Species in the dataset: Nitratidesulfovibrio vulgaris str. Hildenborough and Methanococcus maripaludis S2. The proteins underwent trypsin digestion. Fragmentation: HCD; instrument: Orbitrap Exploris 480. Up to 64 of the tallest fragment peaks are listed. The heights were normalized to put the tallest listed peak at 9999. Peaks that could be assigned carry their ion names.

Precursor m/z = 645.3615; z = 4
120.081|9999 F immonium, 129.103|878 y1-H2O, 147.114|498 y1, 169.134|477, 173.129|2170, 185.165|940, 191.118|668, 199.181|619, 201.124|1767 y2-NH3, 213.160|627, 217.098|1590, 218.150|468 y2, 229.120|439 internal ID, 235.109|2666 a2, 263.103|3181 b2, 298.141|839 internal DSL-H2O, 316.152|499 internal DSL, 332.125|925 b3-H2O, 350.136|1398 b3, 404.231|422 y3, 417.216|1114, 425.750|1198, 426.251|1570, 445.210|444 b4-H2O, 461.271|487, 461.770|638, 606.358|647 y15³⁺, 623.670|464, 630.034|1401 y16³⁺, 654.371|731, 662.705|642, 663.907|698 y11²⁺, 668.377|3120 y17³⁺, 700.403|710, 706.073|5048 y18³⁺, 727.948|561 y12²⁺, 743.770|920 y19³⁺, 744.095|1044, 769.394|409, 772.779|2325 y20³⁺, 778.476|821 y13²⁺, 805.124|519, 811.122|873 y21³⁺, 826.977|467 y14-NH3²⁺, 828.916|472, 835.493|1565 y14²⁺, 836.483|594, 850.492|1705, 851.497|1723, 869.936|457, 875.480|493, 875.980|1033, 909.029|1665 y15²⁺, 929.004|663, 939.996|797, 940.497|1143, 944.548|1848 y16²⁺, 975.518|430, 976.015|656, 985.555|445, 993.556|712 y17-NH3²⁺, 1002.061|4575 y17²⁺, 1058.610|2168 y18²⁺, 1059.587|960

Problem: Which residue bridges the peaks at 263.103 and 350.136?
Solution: Observed 87.033, residue mass 87.032, matched to serine (S).

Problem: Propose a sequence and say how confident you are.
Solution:
#1 FDSLIDAFNTKVTPLRDKLWAK | 0.99

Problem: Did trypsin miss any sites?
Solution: The sequence shows 3: after K11, R16 and K18.

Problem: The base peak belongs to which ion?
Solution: For m/z 120.081, the assignment is F immonium: the immonium ion of phenylalanine.